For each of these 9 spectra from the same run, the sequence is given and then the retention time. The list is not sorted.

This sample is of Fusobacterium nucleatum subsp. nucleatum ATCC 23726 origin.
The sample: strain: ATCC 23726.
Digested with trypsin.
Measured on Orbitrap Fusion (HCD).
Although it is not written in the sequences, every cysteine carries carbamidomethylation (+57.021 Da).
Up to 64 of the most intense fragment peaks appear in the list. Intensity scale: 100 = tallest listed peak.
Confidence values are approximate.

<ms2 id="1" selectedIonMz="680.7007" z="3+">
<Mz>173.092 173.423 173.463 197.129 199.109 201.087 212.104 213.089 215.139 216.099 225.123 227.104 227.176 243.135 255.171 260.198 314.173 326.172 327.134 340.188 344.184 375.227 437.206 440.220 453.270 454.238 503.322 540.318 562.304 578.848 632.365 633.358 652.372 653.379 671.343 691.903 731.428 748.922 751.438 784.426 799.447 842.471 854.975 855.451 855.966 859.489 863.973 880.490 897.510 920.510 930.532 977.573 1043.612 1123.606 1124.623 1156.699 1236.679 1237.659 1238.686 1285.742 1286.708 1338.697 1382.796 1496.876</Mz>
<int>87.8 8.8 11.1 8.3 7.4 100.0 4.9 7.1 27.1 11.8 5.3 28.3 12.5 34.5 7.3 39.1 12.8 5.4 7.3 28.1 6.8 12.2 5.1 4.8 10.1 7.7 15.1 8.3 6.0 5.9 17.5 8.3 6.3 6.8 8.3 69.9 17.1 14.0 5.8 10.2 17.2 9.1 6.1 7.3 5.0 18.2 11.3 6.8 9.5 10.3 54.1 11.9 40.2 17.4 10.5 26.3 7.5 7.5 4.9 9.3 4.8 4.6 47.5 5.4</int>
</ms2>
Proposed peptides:
  AELETNPELLAQVEKDLK	very high
Peak annotations:
- a2, 173.092
- int PE-CO, 199.109
- b2, 201.087
- int NP, 212.104
- int EL-CO, 215.139
- int TN, 216.099
- int EL-H2O, 225.123
- int PE, 227.104
- int LL, 227.176
- int EL, 243.135
- y2, 260.198
- b3, 314.173
- int LET-H2O, 326.172
- int PEL, 340.188
- int LET, 344.184
- y3, 375.227
- int PELL, 453.270
- y4, 503.322
- y10++, 578.848
- y5, 632.365
- int PELLAQ, 652.372
- y12++, 691.903
- y6, 731.428
- y13++, 748.922
- y14++, 799.447
- y7-NH3, 842.471
- y15-NH3++, 855.451
- y7, 859.489
- y15++, 863.973
- y16++, 920.510
- y8, 930.532
- y9, 1043.612
- y10, 1156.699
- y11, 1285.742
- y12, 1382.796
Recorded at 32.6 min

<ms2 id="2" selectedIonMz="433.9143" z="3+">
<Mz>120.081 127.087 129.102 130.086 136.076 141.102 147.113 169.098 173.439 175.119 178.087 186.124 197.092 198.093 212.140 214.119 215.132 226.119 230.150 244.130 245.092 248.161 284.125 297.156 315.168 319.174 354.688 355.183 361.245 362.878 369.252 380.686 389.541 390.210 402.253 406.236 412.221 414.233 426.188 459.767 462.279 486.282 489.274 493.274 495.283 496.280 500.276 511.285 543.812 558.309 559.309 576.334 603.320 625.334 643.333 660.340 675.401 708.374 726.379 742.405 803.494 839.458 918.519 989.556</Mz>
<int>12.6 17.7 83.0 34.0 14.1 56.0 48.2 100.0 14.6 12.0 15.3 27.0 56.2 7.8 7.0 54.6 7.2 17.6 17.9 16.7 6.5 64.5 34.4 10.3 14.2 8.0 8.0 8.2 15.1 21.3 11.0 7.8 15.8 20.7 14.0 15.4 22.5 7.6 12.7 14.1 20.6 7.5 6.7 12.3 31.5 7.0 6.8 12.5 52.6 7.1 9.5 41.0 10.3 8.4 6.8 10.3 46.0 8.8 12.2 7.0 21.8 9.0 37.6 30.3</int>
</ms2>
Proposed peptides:
  VNPADKVNTLTK	very high
Peak annotations:
- y1-H2O, 129.102
- y1-NH3, 130.086
- int PA-CO, 141.102
- y1, 147.113
- int PA, 169.098
- a2, 186.124
- b2-NH3, 197.092
- b2, 214.119
- y2-H2O, 230.150
- int DK, 244.130
- y2, 248.161
- int PAD, 284.125
- int ADK, 315.168
- y3, 361.245
- y10+++, 362.878
- y7++, 402.253
- int PADK, 412.221
- int ADKV, 414.233
- y8++, 459.767
- y9-H2O++, 486.282
- y9++, 495.283
- int PADKV, 511.285
- y10++, 543.812
- y5-NH3, 559.309
- y5, 576.334
- b6, 625.334
- y6, 675.401
- y7, 803.494
- y8, 918.519
- y9, 989.556
Recorded at 20.7 min

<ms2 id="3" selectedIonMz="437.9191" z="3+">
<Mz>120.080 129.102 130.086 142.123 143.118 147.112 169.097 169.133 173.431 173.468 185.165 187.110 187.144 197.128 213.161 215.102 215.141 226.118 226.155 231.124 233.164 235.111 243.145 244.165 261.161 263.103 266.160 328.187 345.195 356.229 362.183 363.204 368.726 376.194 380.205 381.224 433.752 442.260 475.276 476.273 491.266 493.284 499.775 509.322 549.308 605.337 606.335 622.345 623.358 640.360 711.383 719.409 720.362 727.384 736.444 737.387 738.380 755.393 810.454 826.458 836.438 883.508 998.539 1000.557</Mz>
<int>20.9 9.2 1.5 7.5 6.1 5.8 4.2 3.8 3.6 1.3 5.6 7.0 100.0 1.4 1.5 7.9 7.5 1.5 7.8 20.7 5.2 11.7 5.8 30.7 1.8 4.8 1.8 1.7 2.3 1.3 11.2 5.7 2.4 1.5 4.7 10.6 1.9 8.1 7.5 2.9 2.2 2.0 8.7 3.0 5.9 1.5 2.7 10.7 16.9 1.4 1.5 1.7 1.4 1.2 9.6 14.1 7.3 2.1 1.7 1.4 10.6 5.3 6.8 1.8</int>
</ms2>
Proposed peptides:
  TIVDFLNKHPK	very high
Peak annotations:
- immonium F, 120.080
- y1-H2O, 129.102
- y1-NH3, 130.086
- y1, 147.112
- int IV-CO, 185.165
- a2, 187.144
- b2-H2O, 197.128
- int IV, 213.161
- int VD, 215.102
- b2, 215.141
- y2-H2O, 226.155
- int FL-CO, 233.164
- int NK, 243.145
- y2, 244.165
- int FL, 261.161
- int DF, 263.103
- int KH, 266.160
- int IVD, 328.187
- int LNK, 356.229
- y6++, 368.726
- int NKH, 380.205
- y3, 381.224
- y7-NH3++, 433.752
- y7++, 442.260
- y8-NH3++, 491.266
- int LNKH, 493.284
- y8++, 499.775
- y4, 509.322
- y9++, 549.308
- y5-NH3, 606.335
- y5, 623.358
- y6, 736.444
- y7, 883.508
- y8, 998.539
Recorded at 26.3 min

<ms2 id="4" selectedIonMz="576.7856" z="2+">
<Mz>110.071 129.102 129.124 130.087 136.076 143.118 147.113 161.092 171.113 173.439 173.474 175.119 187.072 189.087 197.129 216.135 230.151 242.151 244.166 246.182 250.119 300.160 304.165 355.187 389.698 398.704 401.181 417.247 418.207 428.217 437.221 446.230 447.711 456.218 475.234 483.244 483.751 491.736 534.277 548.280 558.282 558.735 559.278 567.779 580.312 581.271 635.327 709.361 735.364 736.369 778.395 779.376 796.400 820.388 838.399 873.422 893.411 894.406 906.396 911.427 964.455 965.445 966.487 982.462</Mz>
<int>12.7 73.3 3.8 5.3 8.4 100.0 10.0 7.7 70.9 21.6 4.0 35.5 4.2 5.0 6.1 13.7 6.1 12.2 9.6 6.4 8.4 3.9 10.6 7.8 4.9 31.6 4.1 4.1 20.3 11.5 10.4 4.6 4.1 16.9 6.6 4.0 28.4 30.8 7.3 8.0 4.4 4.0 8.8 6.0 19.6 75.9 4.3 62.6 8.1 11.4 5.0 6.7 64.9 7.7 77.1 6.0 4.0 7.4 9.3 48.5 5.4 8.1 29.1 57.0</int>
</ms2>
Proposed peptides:
  GLADSKYNER	very high
Peak annotations:
- immonium Y, 136.076
- a2, 143.118
- b2, 171.113
- y1, 175.119
- int AD, 187.072
- int SK, 216.135
- b3, 242.151
- int LAD, 300.160
- y2, 304.165
- y5++, 355.187
- y6-H2O++, 389.698
- y6++, 398.704
- y3-NH3, 401.181
- y3, 418.207
- y7++, 456.218
- y8++, 491.736
- y9++, 548.280
- precursor-H2O++, 567.779
- y4, 581.271
- y5, 709.361
- b7, 735.364
- y6-H2O, 778.395
- y6-NH3, 779.376
- y6, 796.400
- y7-H2O, 893.411
- y7-NH3, 894.406
- y7, 911.427
- y8-H2O, 964.455
- y8-NH3, 965.445
- y8, 982.462
Recorded at 17.9 min

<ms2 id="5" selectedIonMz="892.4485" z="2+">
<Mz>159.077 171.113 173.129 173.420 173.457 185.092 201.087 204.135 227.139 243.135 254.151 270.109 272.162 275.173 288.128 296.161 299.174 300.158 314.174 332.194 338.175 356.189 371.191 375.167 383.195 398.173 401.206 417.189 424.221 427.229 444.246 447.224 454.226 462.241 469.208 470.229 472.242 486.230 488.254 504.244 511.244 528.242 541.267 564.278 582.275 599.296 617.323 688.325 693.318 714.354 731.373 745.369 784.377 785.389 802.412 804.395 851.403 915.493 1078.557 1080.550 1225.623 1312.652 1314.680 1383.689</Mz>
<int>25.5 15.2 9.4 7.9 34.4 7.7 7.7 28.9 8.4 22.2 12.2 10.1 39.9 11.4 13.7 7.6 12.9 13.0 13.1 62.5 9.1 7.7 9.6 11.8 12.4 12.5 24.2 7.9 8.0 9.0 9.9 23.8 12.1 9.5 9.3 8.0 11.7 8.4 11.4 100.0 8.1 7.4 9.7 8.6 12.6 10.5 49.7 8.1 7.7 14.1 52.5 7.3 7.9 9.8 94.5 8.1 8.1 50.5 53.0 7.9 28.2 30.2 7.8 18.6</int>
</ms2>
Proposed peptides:
  TGLEASFYIANIGDGAGK	very high
Peak annotations:
- b2, 159.077
- int GL, 171.113
- int EA, 201.087
- y2, 204.135
- int LE, 243.135
- b3-H2O, 254.151
- b3, 272.162
- y3, 275.173
- int LEA-H2O, 296.161
- int IAN, 299.174
- int GLE, 300.158
- int LEA, 314.174
- y4, 332.194
- b4-H2O, 383.195
- int SFY, 398.173
- b4, 401.206
- a5, 444.246
- y5, 447.224
- b5-H2O, 454.226
- int ASFY, 469.208
- b5, 472.242
- y6-H2O, 486.230
- y6, 504.244
- b6-H2O, 541.267
- y7, 617.323
- b7-H2O, 688.325
- y8-NH3, 714.354
- y8, 731.373
- y9-NH3, 785.389
- y9, 802.412
- b8-H2O, 851.403
- y10, 915.493
- y11, 1078.557
- y12, 1225.623
- y13, 1312.652
- y14, 1383.689
Recorded at 32.8 min

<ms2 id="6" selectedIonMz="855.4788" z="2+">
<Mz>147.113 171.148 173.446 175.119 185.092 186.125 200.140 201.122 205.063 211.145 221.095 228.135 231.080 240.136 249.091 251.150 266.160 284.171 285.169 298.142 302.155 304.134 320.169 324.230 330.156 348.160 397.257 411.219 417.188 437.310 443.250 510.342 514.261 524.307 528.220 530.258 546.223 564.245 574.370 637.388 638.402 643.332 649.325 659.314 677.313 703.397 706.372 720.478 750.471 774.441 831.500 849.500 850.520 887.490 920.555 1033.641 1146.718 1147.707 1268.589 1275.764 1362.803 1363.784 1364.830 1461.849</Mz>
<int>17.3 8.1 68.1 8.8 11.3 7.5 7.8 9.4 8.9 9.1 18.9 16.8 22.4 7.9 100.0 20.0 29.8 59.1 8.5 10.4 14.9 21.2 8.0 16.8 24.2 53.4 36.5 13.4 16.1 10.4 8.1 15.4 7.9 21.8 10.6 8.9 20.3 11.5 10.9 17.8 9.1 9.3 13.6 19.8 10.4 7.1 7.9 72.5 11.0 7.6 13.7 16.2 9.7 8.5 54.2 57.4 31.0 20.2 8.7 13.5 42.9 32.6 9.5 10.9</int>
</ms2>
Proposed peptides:
  M(+15.99)TVSEIIAEPLIIHK	very high
Peak annotations:
- y1, 147.113
- b2-CH4SO, 185.092
- int TV, 201.122
- int PL, 211.145
- a2, 221.095
- b2-H2O, 231.080
- b2, 249.091
- int IH, 251.150
- y2-H2O, 266.160
- y2, 284.171
- int AEP, 298.142
- a3, 320.169
- int PLI, 324.230
- b3, 348.160
- y3, 397.257
- b4-H2O, 417.188
- int PLII, 437.310
- int SEII, 443.250
- y4, 510.342
- b5-H2O, 546.223
- int PLIIH, 574.370
- a6, 649.325
- b6-H2O, 659.314
- b6, 677.313
- y6, 720.478
- y7-H2O, 831.500
- y8, 920.555
- y9, 1033.641
- y10, 1146.718
- y11, 1275.764
- y12, 1362.803
- y13, 1461.849
Recorded at 31.1 min

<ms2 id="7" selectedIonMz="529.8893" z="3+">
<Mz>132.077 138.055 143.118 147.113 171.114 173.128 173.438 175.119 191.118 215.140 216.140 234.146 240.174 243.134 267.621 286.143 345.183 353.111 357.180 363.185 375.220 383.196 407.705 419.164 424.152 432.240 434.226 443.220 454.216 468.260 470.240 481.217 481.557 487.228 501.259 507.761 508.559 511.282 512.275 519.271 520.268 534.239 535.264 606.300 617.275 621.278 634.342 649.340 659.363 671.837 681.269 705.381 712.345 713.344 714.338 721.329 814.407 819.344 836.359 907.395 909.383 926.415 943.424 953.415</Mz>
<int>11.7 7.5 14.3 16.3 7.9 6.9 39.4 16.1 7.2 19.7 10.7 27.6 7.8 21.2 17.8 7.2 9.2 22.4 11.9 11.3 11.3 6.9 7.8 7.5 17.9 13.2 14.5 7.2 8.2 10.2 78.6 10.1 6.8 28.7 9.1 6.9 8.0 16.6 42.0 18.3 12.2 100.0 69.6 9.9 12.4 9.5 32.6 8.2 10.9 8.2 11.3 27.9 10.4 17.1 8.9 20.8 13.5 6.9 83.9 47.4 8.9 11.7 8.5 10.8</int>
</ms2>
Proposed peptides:
  RFAGSSDDAM(+15.99)PM(+15.99)DR	very high
Peak annotations:
- y1, 175.119
- y4++, 267.621
- b3, 375.220
- y3-H2O, 419.164
- b4, 432.240
- y4-CH4SO, 470.240
- b5-H2O, 501.259
- precursor-CH4SO+++, 508.559
- b5, 519.271
- y4, 534.239
- b6, 606.300
- y5-CH4SO, 617.275
- y5, 681.269
- b7, 721.329
- b8-NH3, 819.344
- b8, 836.359
- b9, 907.395
Recorded at 17.0 min

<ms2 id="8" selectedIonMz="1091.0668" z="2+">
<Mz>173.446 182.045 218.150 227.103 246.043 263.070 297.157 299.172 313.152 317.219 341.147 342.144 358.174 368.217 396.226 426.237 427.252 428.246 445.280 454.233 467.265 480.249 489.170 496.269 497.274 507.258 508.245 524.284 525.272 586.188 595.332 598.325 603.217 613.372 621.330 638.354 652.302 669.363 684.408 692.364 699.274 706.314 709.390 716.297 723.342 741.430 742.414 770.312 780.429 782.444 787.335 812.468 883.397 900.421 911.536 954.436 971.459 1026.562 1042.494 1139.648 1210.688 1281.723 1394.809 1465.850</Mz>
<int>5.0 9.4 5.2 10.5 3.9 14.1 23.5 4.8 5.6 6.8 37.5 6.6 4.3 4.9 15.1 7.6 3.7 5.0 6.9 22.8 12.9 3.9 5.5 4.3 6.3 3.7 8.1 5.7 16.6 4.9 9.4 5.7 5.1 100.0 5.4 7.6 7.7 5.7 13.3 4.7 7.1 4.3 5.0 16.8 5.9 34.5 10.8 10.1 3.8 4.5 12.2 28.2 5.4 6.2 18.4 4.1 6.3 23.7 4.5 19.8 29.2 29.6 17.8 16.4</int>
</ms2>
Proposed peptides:
  DM(+15.99)PENLALAALDVAGAPAQVAK	very high
Peak annotations:
- y2, 218.150
- int PE, 227.103
- b2, 263.070
- int PAQ, 297.157
- int NLA, 299.172
- y3, 317.219
- int PEN, 341.147
- int PAQV, 396.226
- y4, 445.280
- int PENL, 454.233
- int PAQVA, 467.265
- b4, 489.170
- int PENLA, 525.272
- b5-NH3, 586.188
- b5, 603.217
- y6, 613.372
- int PENLAL, 638.354
- b6-CH4SO, 652.302
- y7, 684.408
- b6-NH3, 699.274
- b6, 716.297
- y8, 741.430
- b7-NH3, 770.312
- b7, 787.335
- y9, 812.468
- b8-NH3, 883.397
- b8, 900.421
- y10, 911.536
- b9-NH3, 954.436
- b9, 971.459
- y11, 1026.562
- b10, 1042.494
- y12, 1139.648
- y13, 1210.688
- y14, 1281.723
- y15, 1394.809
- y16, 1465.850
Recorded at 35.8 min

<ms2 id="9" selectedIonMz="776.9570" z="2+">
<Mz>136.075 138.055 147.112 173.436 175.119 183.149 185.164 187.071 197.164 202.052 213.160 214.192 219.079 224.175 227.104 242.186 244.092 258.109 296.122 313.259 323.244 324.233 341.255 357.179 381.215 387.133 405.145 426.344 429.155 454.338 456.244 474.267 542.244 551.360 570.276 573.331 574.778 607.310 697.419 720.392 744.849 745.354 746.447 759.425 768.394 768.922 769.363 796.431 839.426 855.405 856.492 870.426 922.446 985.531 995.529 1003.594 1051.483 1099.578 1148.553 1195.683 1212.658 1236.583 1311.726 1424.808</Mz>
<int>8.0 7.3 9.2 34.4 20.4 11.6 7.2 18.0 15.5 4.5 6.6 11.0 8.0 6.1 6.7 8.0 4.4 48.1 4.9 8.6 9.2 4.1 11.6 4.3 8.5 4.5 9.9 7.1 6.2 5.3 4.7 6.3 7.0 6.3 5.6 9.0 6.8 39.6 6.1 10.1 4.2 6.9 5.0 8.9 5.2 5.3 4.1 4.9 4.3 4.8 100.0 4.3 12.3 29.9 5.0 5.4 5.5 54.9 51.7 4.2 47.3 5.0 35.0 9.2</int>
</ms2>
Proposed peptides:
  KIVLNEPSVVAVER	very high
Peak annotations:
- y1, 175.119
- int IV-CO, 185.164
- int IV, 213.160
- a2, 214.192
- b2-H2O, 224.175
- int EP, 227.104
- b2, 242.186
- int NE, 244.092
- a3, 313.259
- b3-H2O, 323.244
- b3, 341.255
- int LNE, 357.179
- a4, 426.344
- b4, 454.338
- int VLNE, 456.244
- y4, 474.267
- b5-NH3, 551.360
- y5, 573.331
- b6, 697.419
- y8, 856.492
- y9, 985.531
- y10, 1099.578
- y11, 1212.658
- y12, 1311.726
- y13, 1424.808
Recorded at 26.2 min